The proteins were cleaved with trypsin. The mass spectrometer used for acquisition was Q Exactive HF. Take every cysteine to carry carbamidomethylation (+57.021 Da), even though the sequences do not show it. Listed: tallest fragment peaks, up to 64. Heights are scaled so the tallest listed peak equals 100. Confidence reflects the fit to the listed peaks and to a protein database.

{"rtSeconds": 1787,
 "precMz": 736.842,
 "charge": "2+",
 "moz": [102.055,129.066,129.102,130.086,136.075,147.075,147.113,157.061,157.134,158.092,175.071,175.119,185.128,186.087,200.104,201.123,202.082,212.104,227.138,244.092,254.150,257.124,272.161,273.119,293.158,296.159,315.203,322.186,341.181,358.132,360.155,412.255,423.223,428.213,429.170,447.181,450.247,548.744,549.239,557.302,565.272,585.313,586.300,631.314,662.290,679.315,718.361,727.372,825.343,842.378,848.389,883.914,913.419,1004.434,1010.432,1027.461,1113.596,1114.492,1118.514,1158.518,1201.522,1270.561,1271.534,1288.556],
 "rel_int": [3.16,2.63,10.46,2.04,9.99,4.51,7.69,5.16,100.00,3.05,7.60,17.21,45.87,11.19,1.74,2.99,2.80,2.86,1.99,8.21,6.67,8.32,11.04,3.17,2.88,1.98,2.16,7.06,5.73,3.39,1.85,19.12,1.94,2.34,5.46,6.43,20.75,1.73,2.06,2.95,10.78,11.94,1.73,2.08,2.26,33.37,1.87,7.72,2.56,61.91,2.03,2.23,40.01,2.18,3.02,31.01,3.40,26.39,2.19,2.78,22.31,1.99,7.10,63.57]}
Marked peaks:
175.119: y1
322.186: y2
450.247: y3
565.272: y4
679.315: y5
842.378: y6
913.419: y7
1027.461: y8
1114.492: y9
1201.522: y10
1288.556: y11
185.128: b2
272.161: b3
158.092: y1-NH3
662.290: y5-NH3
1010.432: y8-NH3
548.744: y9-H2O^2
549.239: y9-NH3^2
1271.534: y11-NH3
254.150: b3-H2O
341.181: b4-H2O
428.213: b5-H2O
157.134: a2
147.075: int. SS-CO
157.061: int. SS-H2O
175.071: int. SS
186.087: int. NA
201.123: int. IS
202.082: int. SN
244.092: int. DQ
273.119: int. SNA
136.075: Y immonium
Suggested sequence: AISSSNAYNDQFR - very high
PTMs: none
Monoisotopic mass: 1471.6692 Da
Explained intensity: 81%
Measured neutral mass: 1471.669 Da